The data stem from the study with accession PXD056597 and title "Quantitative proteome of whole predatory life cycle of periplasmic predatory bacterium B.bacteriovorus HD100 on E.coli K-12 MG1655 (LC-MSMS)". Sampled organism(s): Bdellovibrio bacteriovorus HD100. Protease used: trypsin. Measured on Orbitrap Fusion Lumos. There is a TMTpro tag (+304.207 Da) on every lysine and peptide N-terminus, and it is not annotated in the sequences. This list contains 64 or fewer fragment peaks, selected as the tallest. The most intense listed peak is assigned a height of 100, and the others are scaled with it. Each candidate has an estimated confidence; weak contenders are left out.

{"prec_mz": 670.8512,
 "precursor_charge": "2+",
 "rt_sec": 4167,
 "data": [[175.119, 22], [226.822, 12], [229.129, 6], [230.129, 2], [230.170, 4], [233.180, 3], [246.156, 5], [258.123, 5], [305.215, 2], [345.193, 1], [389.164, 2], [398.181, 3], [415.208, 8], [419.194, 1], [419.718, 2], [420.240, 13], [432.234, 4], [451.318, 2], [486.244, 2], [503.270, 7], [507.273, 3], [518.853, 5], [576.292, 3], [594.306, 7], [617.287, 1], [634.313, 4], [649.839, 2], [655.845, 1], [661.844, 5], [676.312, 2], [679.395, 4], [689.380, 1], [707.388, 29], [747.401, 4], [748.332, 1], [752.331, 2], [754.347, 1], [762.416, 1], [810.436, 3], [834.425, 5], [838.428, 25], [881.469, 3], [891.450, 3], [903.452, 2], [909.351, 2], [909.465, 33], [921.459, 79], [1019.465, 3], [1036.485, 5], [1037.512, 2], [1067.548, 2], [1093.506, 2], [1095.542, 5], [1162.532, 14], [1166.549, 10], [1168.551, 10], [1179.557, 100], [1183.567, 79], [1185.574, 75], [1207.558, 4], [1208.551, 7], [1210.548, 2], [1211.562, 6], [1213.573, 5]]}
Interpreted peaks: 175.119 is y1 +R; 246.156 is y2 +A; 432.234 is y3 +W; 503.270 is y4 +A; 634.313 is y5 +M; 747.401 is y6 +L; 834.425 is y7 +S; 921.459 is y8 +S; 420.240 is b1 +D; 507.273 is b2 +S; 594.306 is b3 +S; 707.388 is b4 +L; 838.428 is b5 +M; 909.465 is b6 +A; 1095.542 is b7 +W; 229.129 is y2-NH3; 415.208 is y3-NH3; 486.244 is y4-NH3; 617.287 is y5-NH3; 903.452 is y8-H2O; 576.292 is b3-H2O; 689.380 is b4-H2O; 891.450 is b6-H2O; 679.395 is a4; 810.436 is a5; 881.469 is a6; 1067.548 is a7; 661.844 is prec-H2O++; 230.129 is internal AW-CO; 258.123 is internal AW; 389.164 is internal MAW; 419.194 is internal SSLM; 305.215 is tag ion
Top candidate: DSSLMAWAR
Posterior probability: 0.99
Next best: none
PTMs: only the fixed ones
Calculated mass: 1339.6879 Da
Precursor error: -0.0 ppm
Matched intensity: 45%
Bond coverage: 8 of 8
Protein's organism: Bdellovibrio bacteriovorus
Neutral mass: 1339.688 Da